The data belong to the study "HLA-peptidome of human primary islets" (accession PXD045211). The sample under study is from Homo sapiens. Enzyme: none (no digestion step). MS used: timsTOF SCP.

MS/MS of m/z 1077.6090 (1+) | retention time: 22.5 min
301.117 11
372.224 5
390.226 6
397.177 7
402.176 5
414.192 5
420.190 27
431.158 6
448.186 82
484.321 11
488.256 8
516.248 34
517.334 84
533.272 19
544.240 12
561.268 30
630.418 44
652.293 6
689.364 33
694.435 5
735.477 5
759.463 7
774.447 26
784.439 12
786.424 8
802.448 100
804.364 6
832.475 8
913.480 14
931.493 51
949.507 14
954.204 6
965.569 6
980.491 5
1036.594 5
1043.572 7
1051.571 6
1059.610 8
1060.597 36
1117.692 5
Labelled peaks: 517.334 is y4; 630.418 is y5 +I; 759.463 is y6 +E; 448.186 is b4; 561.268 is b5 +I; 689.364 is b6 +K; 802.448 is b7 +L; 931.493 is b8 +E; 431.158 is b4-NH3; 544.240 is b5-NH3; 784.439 is b7-H2O; 913.480 is b8-H2O; 420.190 is a4; 533.272 is a5; 774.447 is a7; 301.117 is int. GNE; 484.321 is int. EIKL
Leading candidate: FGNEIKLEK [99%]
Modifications: none; Formula: C49H80N12O15; Calculated mass: 1076.5866 Da; Precursor mass error: +14.0 ppm; Source protein: Nucleolin (NCL, P19338); Organism: Homo sapiens; Precursor neutral mass: 1076.602 Da; Residues whose order the peaks leave open: F1-N3